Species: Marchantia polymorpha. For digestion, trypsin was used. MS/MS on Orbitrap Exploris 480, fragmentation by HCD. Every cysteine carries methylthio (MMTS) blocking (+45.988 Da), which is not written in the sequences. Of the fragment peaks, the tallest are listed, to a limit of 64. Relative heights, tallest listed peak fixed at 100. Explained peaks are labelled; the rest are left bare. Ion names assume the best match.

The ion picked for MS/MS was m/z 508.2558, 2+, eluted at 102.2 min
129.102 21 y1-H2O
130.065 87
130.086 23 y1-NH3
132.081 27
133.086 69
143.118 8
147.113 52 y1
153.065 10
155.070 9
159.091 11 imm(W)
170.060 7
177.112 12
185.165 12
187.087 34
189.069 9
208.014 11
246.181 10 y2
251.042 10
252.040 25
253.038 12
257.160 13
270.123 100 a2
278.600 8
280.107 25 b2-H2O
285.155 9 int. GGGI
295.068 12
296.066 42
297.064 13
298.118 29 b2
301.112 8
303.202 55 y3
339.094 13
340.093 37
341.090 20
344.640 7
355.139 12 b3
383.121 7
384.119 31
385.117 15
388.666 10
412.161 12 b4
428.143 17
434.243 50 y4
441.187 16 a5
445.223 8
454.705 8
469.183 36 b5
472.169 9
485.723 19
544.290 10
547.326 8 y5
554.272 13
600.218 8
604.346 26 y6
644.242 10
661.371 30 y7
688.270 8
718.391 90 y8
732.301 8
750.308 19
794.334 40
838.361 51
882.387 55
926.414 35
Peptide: [Gln->pyro-Glu]-QWGGGIMGVK
Estimated confidence: 0.99
Not ruled out: nothing close
PTMs: cyclisation to pyroglutamate on the N-terminus; Monoisotopic mass: 1014.4957 Da; Precursor mass error: +1.3 ppm; Neutral mass: 1014.497 Da